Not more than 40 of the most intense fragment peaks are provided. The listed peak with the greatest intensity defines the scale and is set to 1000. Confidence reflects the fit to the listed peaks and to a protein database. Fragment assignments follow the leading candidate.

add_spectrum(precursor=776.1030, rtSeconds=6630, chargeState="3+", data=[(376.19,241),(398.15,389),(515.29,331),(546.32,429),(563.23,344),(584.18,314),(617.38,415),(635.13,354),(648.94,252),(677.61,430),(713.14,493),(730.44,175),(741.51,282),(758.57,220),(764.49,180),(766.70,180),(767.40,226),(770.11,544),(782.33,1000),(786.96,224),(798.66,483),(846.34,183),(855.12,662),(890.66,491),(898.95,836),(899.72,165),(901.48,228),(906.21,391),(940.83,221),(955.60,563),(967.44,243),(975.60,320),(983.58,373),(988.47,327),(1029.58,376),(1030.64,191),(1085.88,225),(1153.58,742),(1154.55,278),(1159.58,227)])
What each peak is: 376.19 -> y1, 515.29 -> b3 or y9 2+, 546.32 -> y3, 584.18 -> y10 2+, 617.38 -> y4, 648.94 -> b10 2+, 677.61 -> b11 2+, 713.14 -> b12 2+, 730.44 -> y5, 741.51 -> b13 2+, 770.11 -> precursor-H2O 3+, 798.66 -> b14 2+, 846.34 -> b15-H2O 2+ or b15-NH3 2+, 855.12 -> b15 2+, 890.66 -> b16 2+, 901.48 -> y7, 906.21 -> y16 2+, 975.60 -> b18 2+, 1029.58 -> y9, 1030.64 -> y9 M+1, 1159.58 -> b9
Assignment: [TMT6plex]-IGDLQAFQGHGAGNLAGLK[TMT6plex] via the M+1 peak (fair)
Precursor neutral mass: 2325.287 Da (M+1 peak)

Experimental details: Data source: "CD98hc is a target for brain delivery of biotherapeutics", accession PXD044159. The sample was sourced from Homo sapiens. Digestion enzyme: trypsin. The instrument was Orbitrap Fusion, and the fragmentation method was CID. Fragment tolerance: 0.5 m/z.